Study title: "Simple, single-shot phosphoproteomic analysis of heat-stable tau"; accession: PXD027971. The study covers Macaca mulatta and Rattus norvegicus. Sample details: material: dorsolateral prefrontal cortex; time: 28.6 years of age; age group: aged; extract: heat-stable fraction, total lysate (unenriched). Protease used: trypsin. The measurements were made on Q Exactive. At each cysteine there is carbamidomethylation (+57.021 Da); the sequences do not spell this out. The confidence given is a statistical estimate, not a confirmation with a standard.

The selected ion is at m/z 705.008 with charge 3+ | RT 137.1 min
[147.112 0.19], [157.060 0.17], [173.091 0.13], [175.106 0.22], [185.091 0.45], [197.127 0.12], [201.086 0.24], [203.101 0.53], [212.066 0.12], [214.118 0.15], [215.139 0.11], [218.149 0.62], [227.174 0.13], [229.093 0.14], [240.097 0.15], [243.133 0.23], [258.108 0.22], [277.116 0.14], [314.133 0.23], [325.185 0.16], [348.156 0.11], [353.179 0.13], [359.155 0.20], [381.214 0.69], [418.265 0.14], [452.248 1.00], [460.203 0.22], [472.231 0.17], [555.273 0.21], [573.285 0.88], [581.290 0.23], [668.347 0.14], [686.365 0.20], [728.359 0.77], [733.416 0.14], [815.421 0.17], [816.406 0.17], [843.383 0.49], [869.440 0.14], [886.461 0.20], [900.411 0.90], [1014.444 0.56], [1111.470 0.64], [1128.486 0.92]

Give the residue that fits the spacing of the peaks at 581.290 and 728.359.
Measured gap 147.069 versus residue mass 147.068: a match to phenylalanine (F).

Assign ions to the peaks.
y4 = 452.248 | y10 = 1128.486 | y8 = 900.411 | b5 = 573.285 | y6 = 728.359 | y3 = 381.214 | y10-NH3 = 1111.470 | y2 = 218.149 | y9 = 1014.444 | b2 = 203.101 | y7 = 843.383 | b2-H2O = 185.091 | internal EA = 201.086 | internal IE = 243.133 | y5 = 581.290 | b3-H2O = 314.133 | internal EQ = 258.108 | a2 = 175.106 | b4 = 460.203 | b5-H2O = 555.273 | b8 = 886.461 | internal TEQ = 359.155 | b6 = 686.365 | y1 = 147.112 | b7 = 815.421 | internal VN = 214.118 | internal EQ-H2O = 240.097 | internal NN = 229.093 | internal FE = 277.116 | internal EA-CO = 173.091 | internal LI = 227.174 | internal FEA = 348.156 | internal IE-CO = 215.139

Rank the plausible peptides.
TTEQLIEAVNNGDFEAYAK
P(correct): 0.99